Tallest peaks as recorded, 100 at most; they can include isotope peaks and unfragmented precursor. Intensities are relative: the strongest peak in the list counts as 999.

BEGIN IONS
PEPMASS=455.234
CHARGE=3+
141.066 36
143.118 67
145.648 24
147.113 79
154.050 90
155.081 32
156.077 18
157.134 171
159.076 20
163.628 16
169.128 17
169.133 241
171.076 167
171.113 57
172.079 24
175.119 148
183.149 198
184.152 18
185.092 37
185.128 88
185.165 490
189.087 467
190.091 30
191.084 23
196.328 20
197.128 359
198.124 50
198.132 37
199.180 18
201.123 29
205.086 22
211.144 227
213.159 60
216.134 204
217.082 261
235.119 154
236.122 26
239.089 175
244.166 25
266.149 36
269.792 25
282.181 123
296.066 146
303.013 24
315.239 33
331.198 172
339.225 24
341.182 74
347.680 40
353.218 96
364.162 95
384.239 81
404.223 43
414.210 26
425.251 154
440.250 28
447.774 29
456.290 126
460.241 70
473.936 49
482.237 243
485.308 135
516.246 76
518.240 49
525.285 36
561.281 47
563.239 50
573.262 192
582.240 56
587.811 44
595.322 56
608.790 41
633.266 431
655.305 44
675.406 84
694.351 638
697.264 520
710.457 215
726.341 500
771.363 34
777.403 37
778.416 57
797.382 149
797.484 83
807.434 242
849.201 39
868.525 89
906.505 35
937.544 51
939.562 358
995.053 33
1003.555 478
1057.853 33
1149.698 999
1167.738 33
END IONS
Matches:
#1 SEGSPVLPHEPSK, probability 0.99
Explained intensity: 25%; Backbone bonds with an ion: 8 of 12; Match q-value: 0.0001; Precursor neutral mass: 1362.680 Da; Order taken from the database: S1-E2, G3-S4, P8-H9, P11-S12
Ions assigned:
147.11  y1
189.09  a2
190.09  a2 isotope
216.13  y2-18
217.08  b2
331.20  y3
341.18  int GSPV
347.68  y6^2
364.16  int PHE
404.22  y7^2
460.24  y4
694.35  y6
807.43  y7
906.51  y8
1003.56  y9

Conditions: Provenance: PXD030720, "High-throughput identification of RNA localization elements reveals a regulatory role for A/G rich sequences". The sample was prepared from Mus musculus. Experimental condition: material: RNA pull-down eluate from differentiated neuronal cell lysate; extract: desthiobiotinylated RNA affinity purification. Digestion enzyme: trypsin. Source instrument: Q Exactive HF. Fragments with a clear isotope pattern were recalculated as singly charged ions.